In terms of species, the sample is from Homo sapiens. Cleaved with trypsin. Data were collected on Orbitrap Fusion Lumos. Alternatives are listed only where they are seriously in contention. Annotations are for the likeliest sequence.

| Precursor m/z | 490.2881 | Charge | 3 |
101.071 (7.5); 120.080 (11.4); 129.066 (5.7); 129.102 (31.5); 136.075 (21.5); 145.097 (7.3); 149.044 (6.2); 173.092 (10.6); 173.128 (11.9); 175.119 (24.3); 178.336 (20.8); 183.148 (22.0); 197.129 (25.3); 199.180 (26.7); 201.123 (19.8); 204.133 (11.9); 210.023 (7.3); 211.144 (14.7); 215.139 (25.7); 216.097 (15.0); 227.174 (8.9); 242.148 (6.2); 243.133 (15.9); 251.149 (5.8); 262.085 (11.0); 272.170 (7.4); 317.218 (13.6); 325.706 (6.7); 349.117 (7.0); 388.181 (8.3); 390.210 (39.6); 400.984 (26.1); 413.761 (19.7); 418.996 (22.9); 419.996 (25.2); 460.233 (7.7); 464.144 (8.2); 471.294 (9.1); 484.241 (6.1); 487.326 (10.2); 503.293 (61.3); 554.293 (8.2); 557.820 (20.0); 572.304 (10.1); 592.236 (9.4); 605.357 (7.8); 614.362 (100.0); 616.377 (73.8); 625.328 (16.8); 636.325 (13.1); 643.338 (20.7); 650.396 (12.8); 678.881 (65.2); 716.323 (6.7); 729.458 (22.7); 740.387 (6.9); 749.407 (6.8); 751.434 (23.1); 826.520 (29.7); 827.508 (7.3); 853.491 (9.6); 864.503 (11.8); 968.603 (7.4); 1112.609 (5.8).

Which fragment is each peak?
y(1) 175.119; y(3) 390.210; y(4) 503.293; y(5) 616.377; y(6) 729.458; y(7) 826.520; y(7)(2+) 413.761; b(2) 173.092; b(4) 388.181; b(6) 572.304; b(7) 643.338; b(8) 740.387; b(5)-17 484.241; b(6)-18 554.293; b(7)-18 625.328; a(2) 145.097; imm. Q 101.071

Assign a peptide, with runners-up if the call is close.
TASQLAAPIIISQR (high)

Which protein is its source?
Isoform 3 of Testis-expressed basic protein 1 (TSBP1, Q5SRN2-3), residues 176 to 189.

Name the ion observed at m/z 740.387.
The ion b(8) accounts for m/z 740.387: the first 8 residues (TASQLAAP), charge 1+.

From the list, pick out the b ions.
b2, b4, b6, b7 and b8.